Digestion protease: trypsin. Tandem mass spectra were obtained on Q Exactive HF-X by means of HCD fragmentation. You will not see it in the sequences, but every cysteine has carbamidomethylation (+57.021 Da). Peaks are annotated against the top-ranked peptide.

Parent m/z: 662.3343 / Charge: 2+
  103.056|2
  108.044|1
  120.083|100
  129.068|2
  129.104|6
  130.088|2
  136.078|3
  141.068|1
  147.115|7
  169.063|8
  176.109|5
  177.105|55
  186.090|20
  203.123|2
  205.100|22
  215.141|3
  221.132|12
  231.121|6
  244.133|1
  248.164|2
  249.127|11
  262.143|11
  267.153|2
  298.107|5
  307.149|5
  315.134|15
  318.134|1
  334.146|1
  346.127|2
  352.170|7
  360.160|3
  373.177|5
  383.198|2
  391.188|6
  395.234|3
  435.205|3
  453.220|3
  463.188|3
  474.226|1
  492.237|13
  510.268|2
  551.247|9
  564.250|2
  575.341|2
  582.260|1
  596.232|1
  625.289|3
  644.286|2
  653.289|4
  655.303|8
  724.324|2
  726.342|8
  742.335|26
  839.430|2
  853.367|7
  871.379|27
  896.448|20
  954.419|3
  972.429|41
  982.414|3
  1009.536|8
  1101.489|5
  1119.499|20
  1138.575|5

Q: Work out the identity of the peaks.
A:
mz,ion
147.115,y1 +K
248.164,y2 +T
395.234,y3 +F
510.268,y4 +D
625.289,y5 +D
726.342,y6 +T
839.430,y7 +I
896.448,y8 +G
1009.536,y9 +I
1138.575,y10 +E
186.090,b2 +GQ
315.134,b3 +E
129.104,y1-H2O
130.088,y1-NH3
169.063,b2-NH3
298.107,b3-NH3
120.083,imm. F

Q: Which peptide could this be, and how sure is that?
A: GQEIGITDDFTK
ID confidence: 99%
Likely also present: GFFTESYTEDK, charge 2, m/z 662.30; its peaks: b2 205.100, y2 262.143, b3 352.170, y3 391.188, b4 453.220, y4 492.237, b5 582.260, y5 655.303, y6 742.335, y7 871.379, y8 972.429, y9 1119.499